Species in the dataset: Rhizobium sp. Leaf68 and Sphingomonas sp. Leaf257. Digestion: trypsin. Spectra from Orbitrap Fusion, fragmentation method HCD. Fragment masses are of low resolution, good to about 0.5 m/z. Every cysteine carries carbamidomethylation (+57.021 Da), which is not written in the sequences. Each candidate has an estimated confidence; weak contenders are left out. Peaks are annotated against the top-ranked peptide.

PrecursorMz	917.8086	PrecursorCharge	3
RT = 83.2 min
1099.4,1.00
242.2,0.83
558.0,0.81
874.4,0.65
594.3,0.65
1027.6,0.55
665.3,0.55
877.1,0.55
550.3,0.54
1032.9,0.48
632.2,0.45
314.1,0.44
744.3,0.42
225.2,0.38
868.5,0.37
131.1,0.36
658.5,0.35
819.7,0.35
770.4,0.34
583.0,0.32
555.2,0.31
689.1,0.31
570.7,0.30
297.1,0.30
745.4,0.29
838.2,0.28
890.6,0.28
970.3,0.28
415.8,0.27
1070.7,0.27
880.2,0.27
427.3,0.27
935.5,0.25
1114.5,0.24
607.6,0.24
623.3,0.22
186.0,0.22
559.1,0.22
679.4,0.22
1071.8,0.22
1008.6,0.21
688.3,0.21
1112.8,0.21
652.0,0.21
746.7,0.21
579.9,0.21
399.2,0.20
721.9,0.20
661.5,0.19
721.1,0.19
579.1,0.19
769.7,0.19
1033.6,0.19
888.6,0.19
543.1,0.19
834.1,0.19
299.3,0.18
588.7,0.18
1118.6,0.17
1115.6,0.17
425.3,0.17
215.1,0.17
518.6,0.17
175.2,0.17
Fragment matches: {"y1": 175.2, "b2": 242.2, "b3": 299.3, "b5": 427.3, "y4": 550.3, "b6": 555.2, "y10++": 583.0, "b7-H2O": 594.3, "y5": 665.3, "y13++": 770.4, "y14++": 819.7, "y15++": 877.1, "y25+++": 880.2, "y17++": 970.3, "y8": 1008.6, "y19++": 1070.7, "y20++": 1099.4}
Putative peptide: IQGGAQGSNSVNVFIDGVSQKDYVLR
Confidence in the match: high
PTMs: none
Molecular formula: C119H191N35O40
Calculated monoisotopic mass: 2750.3988 Da
Intensity explained: 35%
Bonds covered: 15 of 25
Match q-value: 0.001